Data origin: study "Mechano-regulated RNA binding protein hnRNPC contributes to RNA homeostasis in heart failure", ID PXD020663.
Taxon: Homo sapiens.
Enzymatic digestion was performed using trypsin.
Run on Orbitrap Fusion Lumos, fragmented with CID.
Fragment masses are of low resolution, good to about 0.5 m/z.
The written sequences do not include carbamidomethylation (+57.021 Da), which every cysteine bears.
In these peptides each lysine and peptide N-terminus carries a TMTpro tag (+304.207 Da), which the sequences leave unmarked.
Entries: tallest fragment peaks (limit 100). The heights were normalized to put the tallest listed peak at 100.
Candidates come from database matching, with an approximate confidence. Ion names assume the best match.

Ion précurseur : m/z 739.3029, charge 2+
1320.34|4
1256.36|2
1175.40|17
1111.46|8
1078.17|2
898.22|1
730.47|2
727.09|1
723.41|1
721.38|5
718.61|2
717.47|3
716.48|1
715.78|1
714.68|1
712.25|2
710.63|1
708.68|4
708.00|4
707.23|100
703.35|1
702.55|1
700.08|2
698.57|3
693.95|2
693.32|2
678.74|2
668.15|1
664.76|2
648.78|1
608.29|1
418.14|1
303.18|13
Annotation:
303.18	y3 +AGR
1175.40	b6
721.38	y6-NH3
730.47	prec-H2O++
ID: M[Oxidation]QCCCDAGR
Confidence in the match: 90%
Mods: oxidation on M1 | Formula: C48[13C]7H93N17[15N]2O20S4 | Theoretical neutral mass: 1476.5903 Da | Precursor error: +0.7 ppm | Intensity explained: 19% | Backbone bonds with an ion: 1 of 8 | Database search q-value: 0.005 | Taxon: Homo sapiens | Measured neutral mass: 1476.591 Da